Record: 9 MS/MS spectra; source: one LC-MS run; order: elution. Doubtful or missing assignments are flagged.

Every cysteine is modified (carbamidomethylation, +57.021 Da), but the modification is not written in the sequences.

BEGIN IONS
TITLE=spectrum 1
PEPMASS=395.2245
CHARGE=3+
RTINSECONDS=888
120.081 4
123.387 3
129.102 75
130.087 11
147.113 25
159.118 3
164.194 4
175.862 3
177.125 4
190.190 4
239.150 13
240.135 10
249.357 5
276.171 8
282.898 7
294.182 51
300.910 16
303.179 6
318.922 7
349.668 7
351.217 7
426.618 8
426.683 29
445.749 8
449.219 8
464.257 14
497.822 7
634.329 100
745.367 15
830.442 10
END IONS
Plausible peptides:
1) KQPPRPADFK 0.90
Identified fragments: 120.081 b2-H2O++, 129.102 y1-H2O+, 130.087 y1-NH3+, 147.113 y1+, 239.150 b2-H2O+, 240.135 b2-NH3+, 276.171 y2-H2O+, 294.182 y2+, 351.217 int PPR, 445.749 b8++, 464.257 y8++, 634.329 int PPRPAD

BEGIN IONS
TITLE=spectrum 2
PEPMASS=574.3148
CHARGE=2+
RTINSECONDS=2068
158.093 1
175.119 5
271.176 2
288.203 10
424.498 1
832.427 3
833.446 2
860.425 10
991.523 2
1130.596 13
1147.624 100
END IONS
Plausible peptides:
1) RGEFIQEIR 0.90
Identified fragments: 158.093 y1-NH3+, 175.119 y1+, 271.176 y2-NH3+, 288.203 y2+, 832.427 a7+, 860.425 b7+, 991.523 y8+, 1147.624 p+

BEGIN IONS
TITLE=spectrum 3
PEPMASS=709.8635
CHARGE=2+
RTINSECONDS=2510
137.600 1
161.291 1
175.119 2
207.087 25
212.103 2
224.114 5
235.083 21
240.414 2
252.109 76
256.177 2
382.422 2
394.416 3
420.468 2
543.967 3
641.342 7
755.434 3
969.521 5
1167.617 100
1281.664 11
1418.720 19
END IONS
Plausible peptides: unknown

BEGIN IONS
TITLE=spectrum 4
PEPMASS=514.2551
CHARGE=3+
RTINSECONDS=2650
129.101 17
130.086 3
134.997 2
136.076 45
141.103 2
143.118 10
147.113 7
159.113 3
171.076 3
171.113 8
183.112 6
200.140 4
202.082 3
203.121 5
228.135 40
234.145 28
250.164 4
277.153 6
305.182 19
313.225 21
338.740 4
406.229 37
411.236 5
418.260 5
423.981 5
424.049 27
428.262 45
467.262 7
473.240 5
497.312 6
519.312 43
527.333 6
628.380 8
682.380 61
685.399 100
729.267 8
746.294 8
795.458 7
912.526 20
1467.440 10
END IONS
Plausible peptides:
1) INSDDSNLYLTASK 0.99
Identified fragments: 129.101 y1-H2O+, 130.086 y1-NH3+, 136.076 imm(Y), 147.113 y1+, 200.140 a2+, 202.082 int NS, 228.135 b2+, 234.145 y2+, 277.153 int LY, 305.182 y3+, 406.229 y4+, 519.312 y5+, 682.380 y6+, 729.267 b7-NH3+, 746.294 b7+, 795.458 y7+

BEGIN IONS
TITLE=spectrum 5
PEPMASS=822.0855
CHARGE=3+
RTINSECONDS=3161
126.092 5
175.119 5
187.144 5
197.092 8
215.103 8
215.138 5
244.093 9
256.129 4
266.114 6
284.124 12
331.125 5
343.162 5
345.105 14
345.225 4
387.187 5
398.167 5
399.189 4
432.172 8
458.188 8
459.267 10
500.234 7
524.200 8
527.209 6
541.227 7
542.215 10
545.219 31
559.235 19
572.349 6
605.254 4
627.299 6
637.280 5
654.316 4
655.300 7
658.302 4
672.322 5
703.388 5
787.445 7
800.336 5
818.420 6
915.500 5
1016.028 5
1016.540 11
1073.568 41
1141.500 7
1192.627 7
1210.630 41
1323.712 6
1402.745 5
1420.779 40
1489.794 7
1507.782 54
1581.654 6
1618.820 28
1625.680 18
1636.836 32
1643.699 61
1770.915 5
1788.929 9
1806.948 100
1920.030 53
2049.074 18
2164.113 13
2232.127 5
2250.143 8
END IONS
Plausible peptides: unidentified

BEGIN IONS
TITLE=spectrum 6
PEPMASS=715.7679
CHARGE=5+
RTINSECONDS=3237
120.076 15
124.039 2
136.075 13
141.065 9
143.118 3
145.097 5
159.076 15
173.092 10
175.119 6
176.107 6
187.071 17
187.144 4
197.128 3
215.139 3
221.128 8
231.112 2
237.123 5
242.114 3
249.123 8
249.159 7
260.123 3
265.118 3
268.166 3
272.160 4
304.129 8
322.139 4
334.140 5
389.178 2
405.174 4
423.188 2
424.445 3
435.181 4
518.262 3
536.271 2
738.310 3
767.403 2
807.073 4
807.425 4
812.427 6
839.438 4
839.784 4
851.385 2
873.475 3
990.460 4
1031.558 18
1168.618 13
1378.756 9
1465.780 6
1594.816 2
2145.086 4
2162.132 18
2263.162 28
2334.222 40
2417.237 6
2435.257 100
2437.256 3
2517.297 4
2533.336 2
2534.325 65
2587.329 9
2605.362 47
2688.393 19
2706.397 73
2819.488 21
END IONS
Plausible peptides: unknown

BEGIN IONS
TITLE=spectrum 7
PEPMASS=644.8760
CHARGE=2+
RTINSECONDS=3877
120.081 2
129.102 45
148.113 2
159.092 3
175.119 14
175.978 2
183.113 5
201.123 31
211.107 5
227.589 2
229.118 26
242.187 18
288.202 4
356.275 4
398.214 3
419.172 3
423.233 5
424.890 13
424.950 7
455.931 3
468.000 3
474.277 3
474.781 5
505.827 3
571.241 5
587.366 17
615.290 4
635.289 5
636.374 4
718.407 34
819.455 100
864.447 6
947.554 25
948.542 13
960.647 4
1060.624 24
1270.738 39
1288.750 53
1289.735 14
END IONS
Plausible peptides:
1) EVLKTMWLLR 0.99
Identified fragments: 159.092 imm(W), 175.119 y1+, 201.123 a2+, 211.107 b2-H2O+, 229.118 b2+, 242.187 int LK, 288.202 y2+, 419.172 int TMW, 474.277 y7++, 587.366 y4+, 718.407 y5+, 819.455 y6+, 947.554 y7+, 1060.624 y8+, 1288.750 p+

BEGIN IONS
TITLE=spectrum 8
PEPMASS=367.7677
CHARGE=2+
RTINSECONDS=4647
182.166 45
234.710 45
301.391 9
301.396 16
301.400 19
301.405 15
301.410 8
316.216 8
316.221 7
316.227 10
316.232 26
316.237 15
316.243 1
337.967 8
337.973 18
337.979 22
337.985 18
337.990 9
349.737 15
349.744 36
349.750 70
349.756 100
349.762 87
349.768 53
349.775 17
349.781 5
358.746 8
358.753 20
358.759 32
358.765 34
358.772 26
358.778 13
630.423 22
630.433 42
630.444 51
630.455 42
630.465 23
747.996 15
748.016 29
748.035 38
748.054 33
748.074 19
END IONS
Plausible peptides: unknown

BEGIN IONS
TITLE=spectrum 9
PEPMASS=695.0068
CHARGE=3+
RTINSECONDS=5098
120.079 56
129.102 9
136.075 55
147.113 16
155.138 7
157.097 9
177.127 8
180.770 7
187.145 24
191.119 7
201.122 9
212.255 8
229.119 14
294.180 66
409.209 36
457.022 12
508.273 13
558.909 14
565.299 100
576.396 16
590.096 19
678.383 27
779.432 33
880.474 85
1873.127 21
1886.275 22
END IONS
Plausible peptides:
1) FADNTFSGSYITTIGVDFK 0.90
Identified fragments: 120.079 imm(F), 129.102 y1-H2O+, 136.075 imm(Y), 147.113 y1+, 157.097 int GV, 191.119 a2+, 294.180 y2+, 409.209 y3+, 508.273 y4+, 565.299 y5+, 678.383 y6+, 779.432 y7+, 880.474 y8+

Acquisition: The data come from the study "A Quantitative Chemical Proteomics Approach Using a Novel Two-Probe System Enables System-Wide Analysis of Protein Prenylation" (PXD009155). Species in the dataset: Homo sapiens and Mus musculus. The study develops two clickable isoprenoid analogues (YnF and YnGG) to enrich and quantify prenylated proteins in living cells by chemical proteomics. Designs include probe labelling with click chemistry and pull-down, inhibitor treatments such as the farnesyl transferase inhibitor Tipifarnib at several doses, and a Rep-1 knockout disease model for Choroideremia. For digestion, trypsin was used. MS used: Q Exactive.